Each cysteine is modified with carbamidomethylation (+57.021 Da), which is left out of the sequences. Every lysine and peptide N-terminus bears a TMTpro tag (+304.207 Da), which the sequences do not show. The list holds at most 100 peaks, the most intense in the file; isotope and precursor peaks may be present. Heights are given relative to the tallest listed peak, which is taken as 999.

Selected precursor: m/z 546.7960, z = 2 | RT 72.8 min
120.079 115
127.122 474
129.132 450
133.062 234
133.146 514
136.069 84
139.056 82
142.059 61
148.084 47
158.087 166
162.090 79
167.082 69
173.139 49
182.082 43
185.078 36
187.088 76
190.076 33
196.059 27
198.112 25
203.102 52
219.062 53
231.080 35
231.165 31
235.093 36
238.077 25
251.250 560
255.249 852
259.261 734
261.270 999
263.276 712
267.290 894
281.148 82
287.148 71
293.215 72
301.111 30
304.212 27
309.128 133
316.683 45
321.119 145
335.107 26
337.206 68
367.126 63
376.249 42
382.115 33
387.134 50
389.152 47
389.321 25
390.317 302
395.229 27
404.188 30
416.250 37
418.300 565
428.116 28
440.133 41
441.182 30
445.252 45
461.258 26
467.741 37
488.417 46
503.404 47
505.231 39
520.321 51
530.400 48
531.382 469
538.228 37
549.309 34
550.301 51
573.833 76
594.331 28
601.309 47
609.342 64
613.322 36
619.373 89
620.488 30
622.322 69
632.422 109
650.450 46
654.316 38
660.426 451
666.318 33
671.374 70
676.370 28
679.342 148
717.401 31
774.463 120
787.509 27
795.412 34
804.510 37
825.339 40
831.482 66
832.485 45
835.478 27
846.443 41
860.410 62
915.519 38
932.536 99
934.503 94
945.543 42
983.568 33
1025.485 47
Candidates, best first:
#1 IIENGEN [85%]
Modified residues: only the fixed ones
Molecular formula: C40[13C]7H78N10[15N]2O17
Theoretical neutral mass: 1091.5783 Da
Bond coverage: 5 of 6
Measured neutral mass: 1091.577 Da
Cleavage: one end was not made by the enzyme
Marked peaks: reporter ion = 127.122; reporter ion = 129.132; reporter ion = 133.146; y3-H2O = 301.111; b1 = 418.300; b2 = 531.382; a3 = 632.422; b3 = 660.426; b4 = 774.463; b5 = 831.482; b5 isotope = 832.485

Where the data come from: Taxon: Cricetulus griseus. The enzyme used for digestion was trypsin. Tandem mass spectra were obtained on timsTOF Pro.